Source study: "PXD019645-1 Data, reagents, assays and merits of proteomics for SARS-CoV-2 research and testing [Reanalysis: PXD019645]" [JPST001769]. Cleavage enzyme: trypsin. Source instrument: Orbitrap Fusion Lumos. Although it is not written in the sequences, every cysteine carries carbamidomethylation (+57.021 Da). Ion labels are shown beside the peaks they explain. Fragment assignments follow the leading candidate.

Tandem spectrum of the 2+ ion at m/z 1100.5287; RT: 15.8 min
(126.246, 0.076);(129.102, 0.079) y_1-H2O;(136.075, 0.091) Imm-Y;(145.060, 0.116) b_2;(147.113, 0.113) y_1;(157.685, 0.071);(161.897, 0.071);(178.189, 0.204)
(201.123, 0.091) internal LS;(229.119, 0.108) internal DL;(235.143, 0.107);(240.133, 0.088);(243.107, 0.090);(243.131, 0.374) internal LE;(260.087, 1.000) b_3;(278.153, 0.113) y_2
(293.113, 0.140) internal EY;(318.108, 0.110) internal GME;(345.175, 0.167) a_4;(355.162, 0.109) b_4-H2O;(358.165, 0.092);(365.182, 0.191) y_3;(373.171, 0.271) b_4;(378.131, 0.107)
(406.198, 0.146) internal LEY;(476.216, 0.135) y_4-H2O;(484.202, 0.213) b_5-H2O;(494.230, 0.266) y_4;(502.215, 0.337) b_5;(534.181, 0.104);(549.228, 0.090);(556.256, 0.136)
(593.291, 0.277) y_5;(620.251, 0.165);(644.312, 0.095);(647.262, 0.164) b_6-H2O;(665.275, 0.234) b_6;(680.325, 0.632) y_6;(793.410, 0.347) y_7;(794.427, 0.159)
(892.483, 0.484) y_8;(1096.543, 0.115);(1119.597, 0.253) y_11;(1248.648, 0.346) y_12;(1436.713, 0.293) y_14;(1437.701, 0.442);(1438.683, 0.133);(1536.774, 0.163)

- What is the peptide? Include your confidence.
  SGDLEYVGMEGGIVLSVESMK
Match probability: 0.99
Lower-ranked matches: -

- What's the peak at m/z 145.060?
  The peak at m/z 145.060 comes from b_2, that is, the first 2 residues (SG), charge 1+.

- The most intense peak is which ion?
  m/z 260.087 is labelled b_3, which refers to the first 3 residues (SGD), charge 1+.